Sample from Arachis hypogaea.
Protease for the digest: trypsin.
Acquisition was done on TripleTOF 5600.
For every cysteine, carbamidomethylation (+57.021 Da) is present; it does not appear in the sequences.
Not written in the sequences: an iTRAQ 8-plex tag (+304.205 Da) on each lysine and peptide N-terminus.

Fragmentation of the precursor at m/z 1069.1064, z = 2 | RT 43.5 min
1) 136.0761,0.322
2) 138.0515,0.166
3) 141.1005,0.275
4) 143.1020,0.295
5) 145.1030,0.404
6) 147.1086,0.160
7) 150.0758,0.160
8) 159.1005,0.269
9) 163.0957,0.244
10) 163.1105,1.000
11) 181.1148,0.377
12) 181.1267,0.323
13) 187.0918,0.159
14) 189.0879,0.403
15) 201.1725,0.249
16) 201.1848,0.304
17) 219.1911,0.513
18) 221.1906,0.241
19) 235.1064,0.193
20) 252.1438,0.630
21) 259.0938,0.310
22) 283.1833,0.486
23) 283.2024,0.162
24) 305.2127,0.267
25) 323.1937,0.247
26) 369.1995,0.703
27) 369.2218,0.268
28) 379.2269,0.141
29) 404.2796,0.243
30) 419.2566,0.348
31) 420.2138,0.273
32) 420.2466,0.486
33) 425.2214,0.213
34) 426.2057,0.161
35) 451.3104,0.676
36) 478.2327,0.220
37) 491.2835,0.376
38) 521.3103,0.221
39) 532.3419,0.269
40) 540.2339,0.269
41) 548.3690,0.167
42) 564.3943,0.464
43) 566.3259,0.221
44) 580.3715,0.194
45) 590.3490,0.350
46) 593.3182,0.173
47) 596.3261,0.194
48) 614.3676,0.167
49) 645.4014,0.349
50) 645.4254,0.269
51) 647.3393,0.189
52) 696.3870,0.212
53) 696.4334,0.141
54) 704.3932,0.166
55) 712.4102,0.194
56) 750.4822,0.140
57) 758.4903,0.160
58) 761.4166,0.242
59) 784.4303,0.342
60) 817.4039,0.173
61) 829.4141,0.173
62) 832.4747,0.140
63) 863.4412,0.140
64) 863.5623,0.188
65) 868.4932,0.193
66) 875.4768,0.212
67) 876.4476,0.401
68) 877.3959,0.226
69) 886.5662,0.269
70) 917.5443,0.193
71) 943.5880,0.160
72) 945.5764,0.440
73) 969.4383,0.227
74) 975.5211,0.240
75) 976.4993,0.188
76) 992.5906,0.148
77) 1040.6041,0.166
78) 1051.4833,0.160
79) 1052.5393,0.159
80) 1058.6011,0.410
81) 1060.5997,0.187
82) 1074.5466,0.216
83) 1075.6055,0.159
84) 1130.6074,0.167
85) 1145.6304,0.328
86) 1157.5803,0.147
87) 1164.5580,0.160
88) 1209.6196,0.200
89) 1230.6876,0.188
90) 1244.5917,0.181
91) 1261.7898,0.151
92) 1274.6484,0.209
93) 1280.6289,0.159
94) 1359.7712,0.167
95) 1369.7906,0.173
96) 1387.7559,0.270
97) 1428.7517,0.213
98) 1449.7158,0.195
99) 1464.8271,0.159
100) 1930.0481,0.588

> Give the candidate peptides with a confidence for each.
1. DAVGNDVVAELWLK | 99%

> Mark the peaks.
m/z 451.3104: y(1)
m/z 420.2466: b(1)
m/z 564.3943: y(2)
m/z 876.4476: b(6)
m/z 491.2835: b(2)
m/z 590.3490: b(3)
m/z 1145.6304: b(9)
m/z 1387.7559: b(11)
m/z 305.2127: tag ion
m/z 761.4166: b(5)
m/z 975.5211: b(7)
m/z 1274.6484: b(10)
m/z 863.5623: y(4)
m/z 1060.5997: p-NH3++
m/z 1359.7712: y(9)-NH3
m/z 1261.7898: y(8)
m/z 992.5906: y(5)
m/z 750.4822: y(3)

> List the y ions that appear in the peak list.
y1, y2, y3, y4, y5 and y8.

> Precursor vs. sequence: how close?
From the calculated m/z, 1069.1093, an error of -2.7 ppm follows.

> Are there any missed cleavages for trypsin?
Count: 0.

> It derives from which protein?
plastoquinol--plastocyanin reductase (Ahy_A03g015418, A0A445E0E4), residues 107 to 120 (not unique: other genes encoding it, 1).